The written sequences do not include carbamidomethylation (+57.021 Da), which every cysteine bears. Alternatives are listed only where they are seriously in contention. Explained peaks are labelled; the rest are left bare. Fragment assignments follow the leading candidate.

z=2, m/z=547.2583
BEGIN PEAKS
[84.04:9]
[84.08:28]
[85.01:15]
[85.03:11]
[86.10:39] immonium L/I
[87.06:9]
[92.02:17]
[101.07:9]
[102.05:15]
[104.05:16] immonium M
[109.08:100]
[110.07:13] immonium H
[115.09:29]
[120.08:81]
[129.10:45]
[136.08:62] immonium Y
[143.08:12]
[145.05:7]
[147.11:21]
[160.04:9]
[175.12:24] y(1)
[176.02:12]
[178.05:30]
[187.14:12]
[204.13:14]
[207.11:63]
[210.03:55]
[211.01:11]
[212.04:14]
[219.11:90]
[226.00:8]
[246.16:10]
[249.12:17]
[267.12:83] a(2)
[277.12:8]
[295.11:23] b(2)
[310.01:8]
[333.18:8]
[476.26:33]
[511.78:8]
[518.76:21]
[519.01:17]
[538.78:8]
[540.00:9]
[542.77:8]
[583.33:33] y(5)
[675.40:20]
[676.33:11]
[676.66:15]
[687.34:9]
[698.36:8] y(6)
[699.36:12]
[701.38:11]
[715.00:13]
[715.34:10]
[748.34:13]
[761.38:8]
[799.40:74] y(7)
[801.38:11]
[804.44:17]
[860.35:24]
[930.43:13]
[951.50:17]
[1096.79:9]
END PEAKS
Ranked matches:
  YMTDGTLHR (confidence 99%)
Error: -0.2 ppm | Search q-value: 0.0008 | Residues the ladder does not order: Y1-M2, G5-H8

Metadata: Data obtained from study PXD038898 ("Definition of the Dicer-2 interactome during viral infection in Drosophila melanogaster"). Organism: Drosophila melanogaster. Sample conditions: material: whole adult flies; extract: anti-GFP immunoprecipitate. Digestion: trypsin. Acquired on Q Exactive.